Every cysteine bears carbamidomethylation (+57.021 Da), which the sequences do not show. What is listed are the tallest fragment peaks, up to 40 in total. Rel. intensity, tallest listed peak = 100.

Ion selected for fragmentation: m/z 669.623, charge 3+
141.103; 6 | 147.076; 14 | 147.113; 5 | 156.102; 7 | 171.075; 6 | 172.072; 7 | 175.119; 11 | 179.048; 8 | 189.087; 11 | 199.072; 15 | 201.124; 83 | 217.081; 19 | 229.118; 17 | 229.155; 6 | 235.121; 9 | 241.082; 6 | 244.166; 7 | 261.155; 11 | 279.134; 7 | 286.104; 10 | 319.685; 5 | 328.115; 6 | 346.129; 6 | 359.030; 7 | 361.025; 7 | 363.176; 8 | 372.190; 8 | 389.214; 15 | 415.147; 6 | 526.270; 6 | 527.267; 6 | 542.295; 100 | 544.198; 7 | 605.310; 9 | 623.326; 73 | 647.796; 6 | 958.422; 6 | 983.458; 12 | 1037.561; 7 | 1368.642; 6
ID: DIFSESEESSSADPHQGGK - good
PTMs: none; Explained intensity: 51%; Bond coverage: 7 of 18
Fragment ions:
* 201.124 = a2+
* 623.326 = y6+
* 217.081 = internal-SE
* 229.118 = b2+
* 389.214 = y4+
* 199.072 = internal-SE-H2O
* 983.458 = y10+
* 261.155 = y3+
* 189.087 = internal-SE-CO
* 235.121 = internal-PH
* 372.190 = y4-NH3+
* 363.176 = internal-PHQ
* 526.270 = y5+
* 147.113 = y1+

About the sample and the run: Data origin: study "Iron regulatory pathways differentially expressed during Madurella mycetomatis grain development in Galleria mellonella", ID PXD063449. Sample: Madurella mycetomatis. Sample conditions: strain: MM55; material: mycelia; treatment: iron limitation; time: 7 days; medium: iron-deplete yeast nitrogen base with glucose and glutamine, pH 6.5; extract: SDS lysate, FASP tryptic digest. Digestion was done with trypsin. Setup: Q Exactive, HCD.